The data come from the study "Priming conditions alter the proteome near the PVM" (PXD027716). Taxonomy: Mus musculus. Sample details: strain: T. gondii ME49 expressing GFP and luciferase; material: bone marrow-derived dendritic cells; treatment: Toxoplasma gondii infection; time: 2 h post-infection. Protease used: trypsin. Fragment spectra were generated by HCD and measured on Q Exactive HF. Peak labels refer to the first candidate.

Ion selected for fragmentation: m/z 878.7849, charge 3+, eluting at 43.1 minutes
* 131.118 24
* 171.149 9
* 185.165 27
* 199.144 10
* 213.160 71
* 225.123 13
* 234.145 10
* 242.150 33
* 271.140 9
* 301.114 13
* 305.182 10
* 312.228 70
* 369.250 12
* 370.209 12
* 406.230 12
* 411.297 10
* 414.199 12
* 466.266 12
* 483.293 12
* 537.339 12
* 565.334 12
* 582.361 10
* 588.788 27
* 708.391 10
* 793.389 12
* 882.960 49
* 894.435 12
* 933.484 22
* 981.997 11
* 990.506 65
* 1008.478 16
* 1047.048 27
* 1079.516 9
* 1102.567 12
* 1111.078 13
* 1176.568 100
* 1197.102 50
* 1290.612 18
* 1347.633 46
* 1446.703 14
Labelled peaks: y11^2+ (708.391); y14^2+ +PHD (882.960); y15^2+ +T (933.484); y16^2+ +N (990.506); y17^2+ +I (1047.048); y18^2+ +Q (1111.078); y20^2+ +GD (1197.102); b2 +LQ (242.150); b4 +GD (414.199); y16-NH3^2+ (981.997); y18-NH3^2+ (1102.567); b2-NH3 (225.123); int(QGD) (301.114)
Candidate: LQGDQINTPHDVLVEYQQRPQR
Reliability: 90%
Chemical formula: C113H180N36O37; Precursor mass error: +0.7 ppm; Explained intensity: 36%; Cleavages seen: 7 of 21; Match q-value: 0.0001; Protein match: Uridine phosphorylase 1 (Upp1, P52624); Protein positions: 277-298
Looks chimeric with: VIVVGNPANTNC[Carbamidomethyl]LTASK (2+), giving b2 (213.160); y2 (234.145); y3 (305.182); b3 (312.228); y4 (406.230); b4 (411.297); b6 (582.361); y7 (793.389); y8 (894.435); y9 (1008.478); y10 (1079.516); y11 (1176.568); y12 (1290.612); y13 (1347.633); y14 (1446.703)